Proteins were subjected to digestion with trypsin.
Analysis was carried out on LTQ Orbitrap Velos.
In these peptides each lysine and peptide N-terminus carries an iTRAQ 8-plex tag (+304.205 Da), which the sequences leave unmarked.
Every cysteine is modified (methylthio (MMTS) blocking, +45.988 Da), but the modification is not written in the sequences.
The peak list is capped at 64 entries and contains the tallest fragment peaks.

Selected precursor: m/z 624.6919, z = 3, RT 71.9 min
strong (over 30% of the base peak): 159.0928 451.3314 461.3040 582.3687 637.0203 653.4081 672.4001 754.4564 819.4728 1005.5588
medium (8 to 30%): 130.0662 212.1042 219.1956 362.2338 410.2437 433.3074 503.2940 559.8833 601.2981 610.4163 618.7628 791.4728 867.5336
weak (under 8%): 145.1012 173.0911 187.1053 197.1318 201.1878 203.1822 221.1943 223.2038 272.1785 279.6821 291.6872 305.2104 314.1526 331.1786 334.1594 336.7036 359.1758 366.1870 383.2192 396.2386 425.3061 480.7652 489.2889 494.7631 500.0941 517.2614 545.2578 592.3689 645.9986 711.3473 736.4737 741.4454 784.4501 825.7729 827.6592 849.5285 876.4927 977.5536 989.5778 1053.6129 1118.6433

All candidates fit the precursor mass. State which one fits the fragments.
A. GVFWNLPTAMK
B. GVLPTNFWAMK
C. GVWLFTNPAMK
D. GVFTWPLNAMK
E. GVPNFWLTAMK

The answer is E. Matches (b and y ions) = 8 for A, 7 for B, 6 for C, 8 for D and 13 for E.

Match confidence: 99%
Interpreted peaks: 451.3314 y1, 582.3687 y2, 291.6872 y2^2+, 653.4081 y3, 754.4564 y4, 867.5336 y5, 1053.6129 y6, 362.2338 b1, 461.3040 b2, 672.4001 b4, 819.4728 b5, 1005.5588 b6, 1118.6433 b7, 849.5285 y5-18, 433.3074 a2, 791.4728 a5, 977.5536 a6, 145.1012 internal TA-28, 173.0911 internal TA, 197.1318 internal VP, 212.1042 internal PN, 334.1594 internal FW, 359.1758 internal PNF, 545.2578 internal PNFW, 159.0928 immonium W